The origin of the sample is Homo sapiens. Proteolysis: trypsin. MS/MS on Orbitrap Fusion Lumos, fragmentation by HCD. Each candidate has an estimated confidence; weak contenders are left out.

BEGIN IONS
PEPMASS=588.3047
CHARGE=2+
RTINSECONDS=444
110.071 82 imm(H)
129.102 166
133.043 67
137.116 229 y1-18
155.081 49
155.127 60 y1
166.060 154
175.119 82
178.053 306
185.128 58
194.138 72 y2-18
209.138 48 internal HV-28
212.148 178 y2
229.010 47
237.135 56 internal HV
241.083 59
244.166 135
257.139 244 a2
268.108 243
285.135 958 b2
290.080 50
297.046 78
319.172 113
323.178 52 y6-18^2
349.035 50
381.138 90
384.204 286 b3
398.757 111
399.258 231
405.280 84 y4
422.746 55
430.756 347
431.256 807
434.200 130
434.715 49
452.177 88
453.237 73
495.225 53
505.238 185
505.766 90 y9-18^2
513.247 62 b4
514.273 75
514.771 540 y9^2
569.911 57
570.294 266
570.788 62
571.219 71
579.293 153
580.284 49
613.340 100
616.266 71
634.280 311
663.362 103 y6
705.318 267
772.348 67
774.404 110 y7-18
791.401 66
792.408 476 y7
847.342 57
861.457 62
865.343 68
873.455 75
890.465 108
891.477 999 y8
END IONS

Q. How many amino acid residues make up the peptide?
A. Residues: 10.

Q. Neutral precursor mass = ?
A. 1174.595 Da, where the mass equals 2 times (m/z − 1.00728).

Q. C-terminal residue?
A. Lysine, K.

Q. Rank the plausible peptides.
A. FHVEEEGK(+8)GK(+8) [99%]

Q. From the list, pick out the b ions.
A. b2, b3 and b4.

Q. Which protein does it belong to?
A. Phosphoglycerate kinase 1 (PGK1, P00558), residues 124 to 133.

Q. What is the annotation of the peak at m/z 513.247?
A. Ion: b4. m/z: 513.247. Corresponds to the first 4 residues (FHVE), charge 1+.